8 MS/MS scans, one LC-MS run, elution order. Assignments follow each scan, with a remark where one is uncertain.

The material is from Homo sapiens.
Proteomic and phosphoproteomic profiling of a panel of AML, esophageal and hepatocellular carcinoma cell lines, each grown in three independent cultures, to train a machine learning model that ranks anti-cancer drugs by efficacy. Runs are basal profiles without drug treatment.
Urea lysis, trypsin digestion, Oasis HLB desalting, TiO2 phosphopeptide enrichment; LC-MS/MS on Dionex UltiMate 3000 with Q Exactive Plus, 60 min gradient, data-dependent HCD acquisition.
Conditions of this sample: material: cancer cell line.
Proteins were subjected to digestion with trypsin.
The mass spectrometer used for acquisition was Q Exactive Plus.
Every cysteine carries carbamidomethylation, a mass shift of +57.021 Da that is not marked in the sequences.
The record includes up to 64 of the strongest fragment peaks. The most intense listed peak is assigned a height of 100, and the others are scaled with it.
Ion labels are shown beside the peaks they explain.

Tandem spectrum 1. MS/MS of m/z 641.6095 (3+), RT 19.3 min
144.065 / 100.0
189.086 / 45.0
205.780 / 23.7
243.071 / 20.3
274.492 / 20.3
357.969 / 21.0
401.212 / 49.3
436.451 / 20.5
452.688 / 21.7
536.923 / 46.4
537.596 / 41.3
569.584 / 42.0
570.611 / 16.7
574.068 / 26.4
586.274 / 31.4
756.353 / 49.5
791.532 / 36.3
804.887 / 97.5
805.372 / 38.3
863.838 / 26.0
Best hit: unidentified
Precursor neutral mass: 1921.807 Da

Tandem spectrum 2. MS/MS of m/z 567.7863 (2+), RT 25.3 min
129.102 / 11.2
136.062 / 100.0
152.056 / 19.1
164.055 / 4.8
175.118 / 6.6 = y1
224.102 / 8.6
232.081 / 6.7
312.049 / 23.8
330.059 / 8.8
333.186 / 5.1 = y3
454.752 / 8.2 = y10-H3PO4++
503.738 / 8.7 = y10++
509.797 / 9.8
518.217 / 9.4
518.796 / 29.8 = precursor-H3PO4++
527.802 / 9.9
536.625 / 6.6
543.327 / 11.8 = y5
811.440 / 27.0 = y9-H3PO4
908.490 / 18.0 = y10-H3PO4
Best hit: KPGAAS[+79.9663]PLASR
Match confidence: probable, 95%
Other candidates: none in contention
Chemical formula: C45H80N15O17P; Intensity explained: 34%; Backbone bonds with an ion: 4 of 10; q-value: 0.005; Protein: Protocadherin gamma-C3 (PCDHGC3, Q9UN70); Precursor neutral mass: 1133.558 Da

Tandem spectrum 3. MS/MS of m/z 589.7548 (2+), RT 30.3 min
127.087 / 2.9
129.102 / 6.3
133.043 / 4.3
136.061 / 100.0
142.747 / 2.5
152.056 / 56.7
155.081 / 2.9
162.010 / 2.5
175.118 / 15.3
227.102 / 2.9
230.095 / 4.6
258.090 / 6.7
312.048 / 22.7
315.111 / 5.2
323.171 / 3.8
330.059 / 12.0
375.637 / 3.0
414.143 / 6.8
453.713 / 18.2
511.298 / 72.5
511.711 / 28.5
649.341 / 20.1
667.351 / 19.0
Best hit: no confident match
Precursor neutral mass: 1177.495 Da

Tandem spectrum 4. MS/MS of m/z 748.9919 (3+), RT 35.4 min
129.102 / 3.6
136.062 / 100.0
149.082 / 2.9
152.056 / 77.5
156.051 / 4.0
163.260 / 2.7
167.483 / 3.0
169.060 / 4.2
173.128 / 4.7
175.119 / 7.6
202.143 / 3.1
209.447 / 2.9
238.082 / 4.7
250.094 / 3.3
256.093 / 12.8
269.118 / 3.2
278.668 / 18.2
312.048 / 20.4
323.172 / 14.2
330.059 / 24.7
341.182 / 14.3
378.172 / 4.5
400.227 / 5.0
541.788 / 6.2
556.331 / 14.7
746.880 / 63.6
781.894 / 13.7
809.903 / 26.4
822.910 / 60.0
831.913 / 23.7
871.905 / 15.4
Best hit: none found
Precursor neutral mass: 2243.954 Da

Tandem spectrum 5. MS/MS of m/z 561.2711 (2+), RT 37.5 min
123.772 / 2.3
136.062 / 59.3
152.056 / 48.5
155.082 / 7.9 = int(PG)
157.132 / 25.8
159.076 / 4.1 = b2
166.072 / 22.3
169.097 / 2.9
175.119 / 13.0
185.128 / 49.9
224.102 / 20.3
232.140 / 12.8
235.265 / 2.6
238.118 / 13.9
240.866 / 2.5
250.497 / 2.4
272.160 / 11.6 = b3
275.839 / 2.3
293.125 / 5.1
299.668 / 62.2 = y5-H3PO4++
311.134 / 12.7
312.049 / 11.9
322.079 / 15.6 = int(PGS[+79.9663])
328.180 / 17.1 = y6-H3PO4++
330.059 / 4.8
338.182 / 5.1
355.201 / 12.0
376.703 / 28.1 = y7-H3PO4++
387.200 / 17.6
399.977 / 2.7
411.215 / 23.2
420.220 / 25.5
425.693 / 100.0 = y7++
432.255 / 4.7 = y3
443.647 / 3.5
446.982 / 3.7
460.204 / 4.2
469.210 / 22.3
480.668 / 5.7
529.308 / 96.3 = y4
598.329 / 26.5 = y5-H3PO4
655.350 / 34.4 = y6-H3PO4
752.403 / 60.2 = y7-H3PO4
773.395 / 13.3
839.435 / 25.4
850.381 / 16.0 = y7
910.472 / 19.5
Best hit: GTIPGS[+79.9663]PREK
Match confidence: probable, 95%
Other candidates: none in contention
Chemical formula: C44H77N14O18P; Intensity explained: 49%; Backbone bonds with an ion: 4 of 9; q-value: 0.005; Protein: Isoform 2 of SKI family transcriptional corepressor 1 (SKOR1, P84550-2); Precursor neutral mass: 1120.528 Da

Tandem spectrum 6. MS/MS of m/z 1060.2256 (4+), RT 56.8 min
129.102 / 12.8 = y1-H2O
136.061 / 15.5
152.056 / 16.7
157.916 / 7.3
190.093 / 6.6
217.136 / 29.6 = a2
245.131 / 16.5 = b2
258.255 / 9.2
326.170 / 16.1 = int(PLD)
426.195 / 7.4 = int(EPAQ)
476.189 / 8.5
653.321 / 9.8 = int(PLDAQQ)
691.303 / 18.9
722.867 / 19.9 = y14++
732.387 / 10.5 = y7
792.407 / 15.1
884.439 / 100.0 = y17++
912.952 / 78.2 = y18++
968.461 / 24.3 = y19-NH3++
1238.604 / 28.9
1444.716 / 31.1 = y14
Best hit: MLFS[+79.9663]PEEM[+15.9949]DLSQEQPLDAQQGPPEPAQESLSGSESKPK
Match confidence: uncertain, 45%
Other candidates: MLFSPEEM[+15.9949]DLS[+79.9663]QEQPLDAQQGPPEPAQESLSGSESKPK [outside chance, 10%]; none of these [uncertain, 45%]
The fragments leave the site open.
Precursor neutral mass: 4236.873 Da

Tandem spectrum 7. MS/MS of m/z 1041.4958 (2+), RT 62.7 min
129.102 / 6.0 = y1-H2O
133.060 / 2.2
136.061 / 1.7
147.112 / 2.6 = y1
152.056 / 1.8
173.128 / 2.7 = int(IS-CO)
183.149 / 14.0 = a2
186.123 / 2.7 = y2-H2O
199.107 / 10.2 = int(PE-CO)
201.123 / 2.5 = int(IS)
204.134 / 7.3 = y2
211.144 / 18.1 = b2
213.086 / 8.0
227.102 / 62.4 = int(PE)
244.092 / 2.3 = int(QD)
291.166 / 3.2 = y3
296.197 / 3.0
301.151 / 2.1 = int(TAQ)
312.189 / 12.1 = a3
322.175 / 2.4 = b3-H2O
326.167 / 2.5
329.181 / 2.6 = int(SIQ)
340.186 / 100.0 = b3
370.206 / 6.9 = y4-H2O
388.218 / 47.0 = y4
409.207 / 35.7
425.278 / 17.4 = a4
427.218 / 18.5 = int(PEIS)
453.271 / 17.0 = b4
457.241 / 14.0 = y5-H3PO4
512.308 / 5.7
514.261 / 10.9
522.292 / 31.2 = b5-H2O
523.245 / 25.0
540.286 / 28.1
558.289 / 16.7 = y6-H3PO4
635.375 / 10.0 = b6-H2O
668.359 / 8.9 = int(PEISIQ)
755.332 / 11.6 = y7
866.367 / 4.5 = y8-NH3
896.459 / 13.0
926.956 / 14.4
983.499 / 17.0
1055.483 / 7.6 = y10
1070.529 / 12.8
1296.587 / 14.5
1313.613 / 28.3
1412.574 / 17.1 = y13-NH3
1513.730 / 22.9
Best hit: IPEISIQDMTAQVTS[+79.9663]PSGK
Match confidence: secure, 98%
Other candidates: none in contention
Chemical formula: C85H145N22O34PS; Intensity explained: 66%; Backbone bonds with an ion: 9 of 18; Protein: Filamin-A (FLNA, P21333); Precursor neutral mass: 2080.977 Da

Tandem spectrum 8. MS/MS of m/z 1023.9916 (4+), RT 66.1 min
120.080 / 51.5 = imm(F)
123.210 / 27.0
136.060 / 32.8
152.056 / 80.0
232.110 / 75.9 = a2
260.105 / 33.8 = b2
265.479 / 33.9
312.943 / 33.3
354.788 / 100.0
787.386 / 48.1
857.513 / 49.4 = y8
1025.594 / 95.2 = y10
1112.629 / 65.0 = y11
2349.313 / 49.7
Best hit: CVEFSSVDNIVQHS[+79.9663]PQLSSPIIS[+79.9663]PAQSPAPAQLSTLK
Match confidence: outside chance, 10%
Other candidates: CVEFSSVDNIVQHSPQLSS[+79.9663]PIIS[+79.9663]PAQSPAPAQLSTLK [outside chance, 10%]; CVEFSSVDNIVQHS[+79.9663]PQLSS[+79.9663]PIISPAQSPAPAQLSTLK [outside chance, 10%]; none of these [favoured, 70%]
The fragments leave the site open.
Precursor neutral mass: 4091.937 Da